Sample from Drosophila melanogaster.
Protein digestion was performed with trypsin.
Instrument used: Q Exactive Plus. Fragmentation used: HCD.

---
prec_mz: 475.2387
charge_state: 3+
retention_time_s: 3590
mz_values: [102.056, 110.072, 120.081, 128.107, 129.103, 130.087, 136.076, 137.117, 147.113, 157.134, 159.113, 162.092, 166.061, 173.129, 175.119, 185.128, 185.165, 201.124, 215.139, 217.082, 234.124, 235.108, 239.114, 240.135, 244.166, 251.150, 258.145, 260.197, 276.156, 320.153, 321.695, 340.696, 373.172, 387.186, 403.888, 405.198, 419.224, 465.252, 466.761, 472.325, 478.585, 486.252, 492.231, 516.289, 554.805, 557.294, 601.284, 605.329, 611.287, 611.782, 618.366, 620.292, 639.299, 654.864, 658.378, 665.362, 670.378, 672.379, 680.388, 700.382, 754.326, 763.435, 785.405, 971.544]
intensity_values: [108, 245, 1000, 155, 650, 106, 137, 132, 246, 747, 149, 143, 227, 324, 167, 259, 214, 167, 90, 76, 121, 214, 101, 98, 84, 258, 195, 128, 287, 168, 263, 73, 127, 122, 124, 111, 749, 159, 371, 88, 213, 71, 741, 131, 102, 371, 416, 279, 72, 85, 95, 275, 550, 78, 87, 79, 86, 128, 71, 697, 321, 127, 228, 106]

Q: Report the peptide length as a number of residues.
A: A total of 12 residues.

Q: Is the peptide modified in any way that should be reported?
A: Negative.

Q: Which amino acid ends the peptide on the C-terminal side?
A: K (lysine).

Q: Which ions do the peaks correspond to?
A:
147.11,y1 +K
276.16,y2 +E
405.20,y3 +E
492.23,y4 +S
639.30,y5 +F
320.15,y5²⁺
754.33,y6 +D
620.29,y10²⁺
185.13,b2 +AI
557.29,b5 +KED
670.38,b6 +L
785.41,b7 +D
129.10,y1-H2O
130.09,y1-NH3
258.15,y2-H2O
387.19,y3-H2O
611.29,y10-H2O²⁺
611.78,y10-NH3²⁺
157.13,a2
217.08,int SE
235.11,int FS
373.17,int KED
102.06,immonium E
120.08,immonium F

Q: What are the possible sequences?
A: AIKEDLDFSEEK
ID confidence: near certain

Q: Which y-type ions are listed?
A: y1, y2, y3, y4, y5, y6 and y10.

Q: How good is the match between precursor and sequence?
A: The calculated m/z is 475.2366, so the error is +4.5 ppm.

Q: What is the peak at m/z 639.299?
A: m/z 639.299 = y5; the last 5 residues (FSEEK), charge 1+.